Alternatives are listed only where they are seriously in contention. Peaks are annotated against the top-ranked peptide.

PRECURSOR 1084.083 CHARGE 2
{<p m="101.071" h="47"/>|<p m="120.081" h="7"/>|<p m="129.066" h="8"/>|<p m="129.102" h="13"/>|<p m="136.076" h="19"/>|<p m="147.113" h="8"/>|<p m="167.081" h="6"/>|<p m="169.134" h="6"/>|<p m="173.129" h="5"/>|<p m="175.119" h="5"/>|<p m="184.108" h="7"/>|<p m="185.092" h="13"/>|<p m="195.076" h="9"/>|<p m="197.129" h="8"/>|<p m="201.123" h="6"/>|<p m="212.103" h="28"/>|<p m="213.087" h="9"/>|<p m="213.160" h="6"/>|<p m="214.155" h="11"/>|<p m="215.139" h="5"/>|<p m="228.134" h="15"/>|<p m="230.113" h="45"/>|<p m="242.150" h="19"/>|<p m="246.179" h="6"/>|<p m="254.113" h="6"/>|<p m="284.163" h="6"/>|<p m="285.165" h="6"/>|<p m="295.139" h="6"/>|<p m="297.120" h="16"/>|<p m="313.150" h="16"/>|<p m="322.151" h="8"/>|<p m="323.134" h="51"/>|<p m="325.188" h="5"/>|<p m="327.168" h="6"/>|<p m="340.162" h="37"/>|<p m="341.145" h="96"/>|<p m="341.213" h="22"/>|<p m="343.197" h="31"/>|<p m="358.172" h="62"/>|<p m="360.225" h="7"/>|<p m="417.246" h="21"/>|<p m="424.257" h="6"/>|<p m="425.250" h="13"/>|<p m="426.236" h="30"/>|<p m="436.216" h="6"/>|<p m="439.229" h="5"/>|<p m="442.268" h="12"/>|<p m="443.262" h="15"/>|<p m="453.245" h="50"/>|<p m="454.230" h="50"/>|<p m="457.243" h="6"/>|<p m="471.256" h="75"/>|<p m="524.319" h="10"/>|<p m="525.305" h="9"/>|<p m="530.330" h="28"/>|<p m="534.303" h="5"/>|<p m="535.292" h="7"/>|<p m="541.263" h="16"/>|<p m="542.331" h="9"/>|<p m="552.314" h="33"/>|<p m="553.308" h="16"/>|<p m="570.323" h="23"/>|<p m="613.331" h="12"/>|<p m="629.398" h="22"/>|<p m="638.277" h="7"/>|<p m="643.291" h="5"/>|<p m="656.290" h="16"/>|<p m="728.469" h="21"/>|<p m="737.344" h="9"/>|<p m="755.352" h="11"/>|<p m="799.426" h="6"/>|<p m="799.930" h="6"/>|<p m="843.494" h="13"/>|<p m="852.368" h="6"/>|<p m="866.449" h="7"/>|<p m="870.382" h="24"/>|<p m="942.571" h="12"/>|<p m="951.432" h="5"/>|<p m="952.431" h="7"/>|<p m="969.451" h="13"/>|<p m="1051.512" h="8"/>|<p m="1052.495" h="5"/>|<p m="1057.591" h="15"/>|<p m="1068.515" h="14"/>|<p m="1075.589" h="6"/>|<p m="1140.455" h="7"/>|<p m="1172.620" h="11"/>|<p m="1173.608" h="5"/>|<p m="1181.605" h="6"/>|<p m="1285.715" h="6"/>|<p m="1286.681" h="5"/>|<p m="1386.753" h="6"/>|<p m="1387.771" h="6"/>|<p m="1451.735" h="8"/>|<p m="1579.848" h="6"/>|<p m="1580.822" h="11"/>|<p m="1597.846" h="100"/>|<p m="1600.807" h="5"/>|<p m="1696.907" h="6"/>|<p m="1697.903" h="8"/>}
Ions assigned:
147.113: y1
246.179: y2
360.225: y3
417.246: y4
530.330: y5
629.398: y6
728.469: y7
843.494: y8
942.571: y9
1057.591: y10
1172.620: y11
1386.753: y13
1597.846: y15
799.426: y15(2+)
1696.907: y16
230.113: b2
358.172: b3
471.256: b4
570.323: b5
129.102: y1-H2O
343.197: y3-NH3
1580.822: y15-NH3
212.103: b2-H2O
213.087: b2-NH3
340.162: b3-H2O
341.145: b3-NH3
453.245: b4-H2O
454.230: b4-NH3
552.314: b5-H2O
101.071: a1
443.262: a4
542.331: a5
169.134: int(VP-CO)
197.129: int(VP)
213.160: int(LV)
214.155: int(QL-CO)
215.139: int(TL)
242.150: int(QL)
295.139: int(PNT-H2O)
313.150: int(PNT)
424.257: int(LVPN)
426.236: int(PNTL)
442.268: int(TQLV)
541.263: int(PNTLD)
656.290: int(PNTLDD)
799.930: y15(2+) M+1
1697.903: y16 M+1
Peptide call: QTQLVPNTLDDVDVVLGNVK, very high, 99%
Modifications: none
Formula: C94H159N25O33
Protein match: Nuclear pore protein (Nup93-2, Q9VFE7)
Protein positions: 699-718
Protein's organism: Drosophila melanogaster
Stretches of unproven order: Q1-T2, P6-N7, T8-L9

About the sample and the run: Species of origin: Drosophila melanogaster. Protease: trypsin. Fragmentation: HCD; instrument: Q Exactive.